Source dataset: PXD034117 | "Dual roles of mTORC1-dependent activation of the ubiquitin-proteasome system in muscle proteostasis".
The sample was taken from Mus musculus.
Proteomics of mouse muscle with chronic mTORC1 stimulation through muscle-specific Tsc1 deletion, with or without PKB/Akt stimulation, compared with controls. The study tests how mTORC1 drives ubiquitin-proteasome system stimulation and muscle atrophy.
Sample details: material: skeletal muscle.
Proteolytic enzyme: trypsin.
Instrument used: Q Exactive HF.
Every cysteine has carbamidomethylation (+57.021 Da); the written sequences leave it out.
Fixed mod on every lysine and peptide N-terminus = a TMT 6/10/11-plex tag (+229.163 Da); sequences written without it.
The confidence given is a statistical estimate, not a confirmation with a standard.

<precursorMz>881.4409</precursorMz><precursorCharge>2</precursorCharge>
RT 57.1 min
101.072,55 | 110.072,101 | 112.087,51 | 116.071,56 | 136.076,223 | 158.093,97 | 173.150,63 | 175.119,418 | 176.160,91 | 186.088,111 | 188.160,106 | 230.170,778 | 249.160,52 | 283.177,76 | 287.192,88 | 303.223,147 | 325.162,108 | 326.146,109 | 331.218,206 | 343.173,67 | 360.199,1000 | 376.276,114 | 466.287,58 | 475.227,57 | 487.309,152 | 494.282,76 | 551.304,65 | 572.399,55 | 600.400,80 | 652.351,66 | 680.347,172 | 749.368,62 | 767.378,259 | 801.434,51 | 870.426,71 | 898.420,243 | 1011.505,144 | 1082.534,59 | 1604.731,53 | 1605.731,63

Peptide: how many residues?
Peptide length = 13 residues.

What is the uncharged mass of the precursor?
The value is 1760.867 Da, the product of (m/z − 1.00728) and 2.

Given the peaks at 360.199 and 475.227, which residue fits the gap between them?
Observed difference: 115.028. Matching residue: aspartate (D). Residue mass: 115.027.

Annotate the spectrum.
175.119 -> y1 +R | 360.199 -> y3 +GQ | 475.227 -> y4 +D | 1082.534 -> y9 | 331.218 -> b1 +T | 494.282 -> b2 +Y | 551.304 -> b3 +G | 680.347 -> b4 +E | 767.378 -> b5 +S | 898.420 -> b6 +M | 1011.505 -> b7 +L | 158.093 -> y1-NH3 | 343.173 -> y3-NH3 | 749.368 -> b5-H2O | 303.223 -> a1 | 466.287 -> a2 | 652.351 -> a4 | 870.426 -> a6 | 186.088 -> internal GQ | 101.072 -> imm. Q | 112.087 -> imm. R-NH3 | 136.076 -> imm. Y | 230.170 -> whole tag

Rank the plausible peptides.
TYGESMLYLDGQR (confidence 99%)

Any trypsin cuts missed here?
Zero.

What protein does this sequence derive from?
Acyl-coenzyme A thioesterase 9, mitochondrial (Acot9, Q9R0X4), residues 408 to 420 (not unique: other genes encoding it, 1).

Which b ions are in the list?
b1, b2, b3, b4, b5, b6 and b7.